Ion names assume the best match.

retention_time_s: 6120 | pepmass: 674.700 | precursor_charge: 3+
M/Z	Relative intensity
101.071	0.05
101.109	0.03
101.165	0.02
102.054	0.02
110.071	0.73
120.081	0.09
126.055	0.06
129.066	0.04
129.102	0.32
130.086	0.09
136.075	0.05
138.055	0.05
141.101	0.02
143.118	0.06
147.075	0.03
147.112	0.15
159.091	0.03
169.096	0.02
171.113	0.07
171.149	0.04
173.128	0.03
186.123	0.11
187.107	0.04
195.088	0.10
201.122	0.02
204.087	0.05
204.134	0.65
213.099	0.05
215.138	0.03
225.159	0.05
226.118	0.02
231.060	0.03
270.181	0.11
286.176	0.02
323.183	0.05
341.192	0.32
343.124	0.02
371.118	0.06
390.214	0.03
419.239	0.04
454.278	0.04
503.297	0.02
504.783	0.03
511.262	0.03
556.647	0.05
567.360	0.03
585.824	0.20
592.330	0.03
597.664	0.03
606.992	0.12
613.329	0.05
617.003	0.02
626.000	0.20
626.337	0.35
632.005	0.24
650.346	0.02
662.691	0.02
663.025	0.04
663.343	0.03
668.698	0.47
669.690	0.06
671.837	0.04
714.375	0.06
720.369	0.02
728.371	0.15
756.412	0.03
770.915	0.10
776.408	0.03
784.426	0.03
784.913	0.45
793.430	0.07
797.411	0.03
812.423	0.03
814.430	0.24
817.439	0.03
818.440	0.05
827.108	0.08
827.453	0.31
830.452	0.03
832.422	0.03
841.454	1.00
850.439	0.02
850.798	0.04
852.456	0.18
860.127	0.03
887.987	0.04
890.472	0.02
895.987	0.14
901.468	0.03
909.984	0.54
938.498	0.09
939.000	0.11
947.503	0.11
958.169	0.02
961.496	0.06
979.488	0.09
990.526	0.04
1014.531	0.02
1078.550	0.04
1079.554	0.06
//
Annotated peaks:
147.11 y1 +K
204.13 y2 +G
341.19 y3 +H
454.28 y4 +L
567.36 y5 +L
1014.53 y9
585.82 y10++ +R
129.07 b2 +GA
226.12 b3 +P
511.26 b5 +ER
852.46 b8 +ILD
504.78 b9++ +R
728.37 b13++
784.91 b14++ +L
841.45 b15++ +L
909.98 b16++ +H
938.50 b17++ +G
129.10 y1-H2O
130.09 y1-NH3
186.12 y2-H2O
187.11 y2-NH3
323.18 y3-H2O
890.47 y15-NH3++
939.00 y16-NH3++
901.47 b16-NH3++
101.07 a2
668.70 parent-H2O+++
141.10 int AP-CO
169.10 int AP
173.13 int SI-CO
195.09 int HG
201.12 int SI
102.05 immonium E
110.07 immonium H
Best candidate: GAPERILDRC(cam)SSILLHGK (prob. 0.99)
Molecular formula: C86H148N28O26S
Monoisotopic mass: 2021.0840 Da
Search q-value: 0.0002
Precursor neutral mass: 2021.078 Da
Stretches of unproven order: G1-A2, E4-R5, I6-D8, C10-I13

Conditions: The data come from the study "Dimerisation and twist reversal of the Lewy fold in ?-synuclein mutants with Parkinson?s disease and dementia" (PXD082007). Sampled organism(s): Homo sapiens. Sarkosyl-insoluble pellets dissolved in hexafluoroisopropanol, dried, reduced/alkylated in urea, digested with Lys-C then trypsin, desalted on C18/Poros R3 stage tips; label-free LC-MS/MS on Q Exactive Plus Orbitrap. Sample details: material: brain; extract: sarkosyl-insoluble fraction; method: label-free LC-MS/MS, Q Exactive Plus. The proteins had been digested by trypsin. Fragmentation method: HCD.